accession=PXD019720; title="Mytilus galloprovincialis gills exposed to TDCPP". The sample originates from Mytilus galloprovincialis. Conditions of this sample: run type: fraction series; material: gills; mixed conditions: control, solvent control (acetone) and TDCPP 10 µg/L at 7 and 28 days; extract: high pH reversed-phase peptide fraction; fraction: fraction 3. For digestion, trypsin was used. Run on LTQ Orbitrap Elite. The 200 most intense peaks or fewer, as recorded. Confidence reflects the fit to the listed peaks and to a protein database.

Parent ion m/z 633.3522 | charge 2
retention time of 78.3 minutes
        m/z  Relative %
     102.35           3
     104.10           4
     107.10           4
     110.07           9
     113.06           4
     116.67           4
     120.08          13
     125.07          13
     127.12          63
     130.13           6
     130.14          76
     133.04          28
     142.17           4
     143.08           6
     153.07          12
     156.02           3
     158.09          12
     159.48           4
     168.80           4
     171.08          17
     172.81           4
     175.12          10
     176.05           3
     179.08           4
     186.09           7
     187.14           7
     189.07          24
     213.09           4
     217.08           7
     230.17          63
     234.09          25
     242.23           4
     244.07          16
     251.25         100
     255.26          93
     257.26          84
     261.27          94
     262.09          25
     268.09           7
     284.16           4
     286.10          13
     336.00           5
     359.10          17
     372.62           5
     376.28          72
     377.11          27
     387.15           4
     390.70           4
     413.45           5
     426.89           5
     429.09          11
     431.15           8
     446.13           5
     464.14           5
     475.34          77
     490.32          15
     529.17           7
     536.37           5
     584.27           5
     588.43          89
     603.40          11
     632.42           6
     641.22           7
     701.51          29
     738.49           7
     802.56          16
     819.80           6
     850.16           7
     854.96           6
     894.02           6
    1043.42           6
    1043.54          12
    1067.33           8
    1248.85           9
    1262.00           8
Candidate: C(+57.02)TDSTIIVK(+229.16)
Probability correct: 99%
Modifications: carbamidomethylation on C1 and a TMT 6/10/11-plex tag on K9; Precursor error: -0.1 ppm; Explained intensity: 46%; Bond coverage: 7 of 8; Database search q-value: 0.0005; Organism: Mytilus galloprovincialis; Measured neutral mass: 1264.690 Da
Fragment ions: 376.28 [y1+], 475.34 [y2+], 588.43 [y3+], 701.51 [y4+], 802.56 [y5+], 262.09 [b2+], 377.11 [b3+], 464.14 [b4+], 244.07 [b2-H2O+], 359.10 [b3-H2O+], 446.13 [b4-H2O+], 133.04 [a1+], 234.09 [a2+], 230.17 [tag ion], 127.12 [reporter], 130.13 [reporter], 130.14 [reporter]